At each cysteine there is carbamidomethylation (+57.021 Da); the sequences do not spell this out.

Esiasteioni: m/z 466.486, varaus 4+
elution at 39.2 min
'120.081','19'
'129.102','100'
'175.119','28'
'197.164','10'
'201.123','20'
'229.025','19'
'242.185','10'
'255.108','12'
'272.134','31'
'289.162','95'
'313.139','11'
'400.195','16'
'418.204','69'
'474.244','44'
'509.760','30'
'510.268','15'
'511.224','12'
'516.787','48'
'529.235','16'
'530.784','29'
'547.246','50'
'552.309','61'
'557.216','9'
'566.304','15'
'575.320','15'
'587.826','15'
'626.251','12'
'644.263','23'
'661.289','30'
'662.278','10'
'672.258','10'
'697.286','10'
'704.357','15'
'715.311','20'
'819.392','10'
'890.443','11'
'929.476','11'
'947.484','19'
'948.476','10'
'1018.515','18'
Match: KIGFEEKDIAANEENR
Match confidence: secure
Mods: none; Molecular formula: C79H127N23O29; Intensity explained: 53%; Backbone bonds with an ion: 11 of 15; Protein: Adapter SH3BGRL (SH3BGRL, O75368); Organism: Homo sapiens; Order not shown by the fragments: K1-I2, G3-E5, K7-D8
Fragment annotation: y2 at 289.16, y3 at 418.20, y4 at 547.25, b8++ at 474.24, y2-NH3 at 272.13, y5 at 661.29, b9++ at 530.78, y1 at 175.12, y5-NH3 at 644.26, b8 at 947.48, immonium F at 120.08, y4-H2O at 529.24, y3-H2O at 400.20, b6 at 704.36, b5 at 575.32, b10++ at 566.30, b8-H2O at 929.48, b2 at 242.19

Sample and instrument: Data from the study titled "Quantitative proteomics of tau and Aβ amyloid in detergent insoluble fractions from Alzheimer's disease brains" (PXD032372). Derived from Homo sapiens. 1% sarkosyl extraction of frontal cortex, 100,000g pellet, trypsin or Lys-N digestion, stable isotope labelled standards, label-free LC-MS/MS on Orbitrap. The sample: material: frontal cortex; clinical group: Alzheimer's disease. Protease for the digest: Lys-N. The instrument in this experiment was Orbitrap Eclipse; ions were fragmented by HCD.